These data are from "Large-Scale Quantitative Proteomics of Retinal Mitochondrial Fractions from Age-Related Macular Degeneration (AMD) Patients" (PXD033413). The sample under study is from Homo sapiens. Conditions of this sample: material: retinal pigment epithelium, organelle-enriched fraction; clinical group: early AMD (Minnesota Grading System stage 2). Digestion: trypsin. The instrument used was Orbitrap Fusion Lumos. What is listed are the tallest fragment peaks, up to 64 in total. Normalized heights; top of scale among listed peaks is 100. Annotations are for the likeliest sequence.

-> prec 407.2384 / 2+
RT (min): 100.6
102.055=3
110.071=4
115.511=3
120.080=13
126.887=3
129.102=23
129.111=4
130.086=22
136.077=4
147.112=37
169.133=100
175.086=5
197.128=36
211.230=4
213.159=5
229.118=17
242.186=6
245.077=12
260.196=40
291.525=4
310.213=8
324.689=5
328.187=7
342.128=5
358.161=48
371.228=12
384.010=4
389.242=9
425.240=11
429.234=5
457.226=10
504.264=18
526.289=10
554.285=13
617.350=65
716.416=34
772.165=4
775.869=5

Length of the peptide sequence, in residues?
Peptide length = 7 residues.

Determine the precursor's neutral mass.
812.462 Da, the result of (m/z minus 1.00728) times 2.

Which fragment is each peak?
147.112 (y1 +K), 260.196 (y2 +I), 389.242 (y3 +E), 504.264 (y4 +D), 617.350 (y5 +L), 716.416 (y6 +V), 197.128 (b2 +PV), 310.213 (b3 +L), 425.240 (b4 +D), 554.285 (b5 +E), 129.102 (y1-H2O), 130.086 (y1-NH3), 242.186 (y2-H2O), 371.228 (y3-H2O), 169.133 (a2), 526.289 (a5), 213.159 (internal VL), 229.118 (internal LD), 245.077 (internal DE), 328.187 (internal VLD), 358.161 (internal LDE), 457.226 (internal VLDE), 102.055 (imm E)

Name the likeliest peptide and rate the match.
PVLDEIK (0.99)

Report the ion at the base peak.
The ion observed at m/z 169.133 is a2. It represents the first 2 residues (PV), charge 1+, minus CO.

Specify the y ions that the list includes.
y1, y2, y3, y4, y5 and y6.

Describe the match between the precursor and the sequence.
Calc. m/z 407.2395, error -2.6 ppm.